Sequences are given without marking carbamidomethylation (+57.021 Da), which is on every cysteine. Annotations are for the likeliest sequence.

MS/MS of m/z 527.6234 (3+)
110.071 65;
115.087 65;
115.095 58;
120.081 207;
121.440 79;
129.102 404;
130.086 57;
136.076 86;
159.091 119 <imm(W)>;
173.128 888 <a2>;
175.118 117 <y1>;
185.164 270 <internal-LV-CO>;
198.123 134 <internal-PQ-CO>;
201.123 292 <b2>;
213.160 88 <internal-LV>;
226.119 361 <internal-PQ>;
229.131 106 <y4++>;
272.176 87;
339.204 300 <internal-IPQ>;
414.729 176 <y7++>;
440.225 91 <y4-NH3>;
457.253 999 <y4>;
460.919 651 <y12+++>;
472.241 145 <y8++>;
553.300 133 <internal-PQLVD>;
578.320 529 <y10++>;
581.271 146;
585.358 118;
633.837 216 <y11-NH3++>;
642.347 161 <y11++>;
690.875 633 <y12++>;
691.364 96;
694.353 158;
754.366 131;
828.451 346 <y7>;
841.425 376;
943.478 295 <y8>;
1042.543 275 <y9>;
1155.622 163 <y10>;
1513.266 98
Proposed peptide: SIPQLVDGWKPGQR, secure
PTMs: none; Molecular formula: C71H113N21O20; Mass error: +0.8 ppm; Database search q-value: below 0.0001; Protein: DNA topoisomerase 2 (TGME49_312230, S8ERM4); Protein positions: 766-779; Species: Toxoplasma gondii; Neutral mass: 1579.848 Da

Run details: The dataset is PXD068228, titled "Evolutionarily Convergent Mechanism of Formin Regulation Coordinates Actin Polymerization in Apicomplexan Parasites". This sample is of Toxoplasma gondii ME49 origin. Sample details: strain: ME49; extract: in-gel tryptic digest. The digest was prepared with trypsin. The instrument used was Orbitrap Eclipse.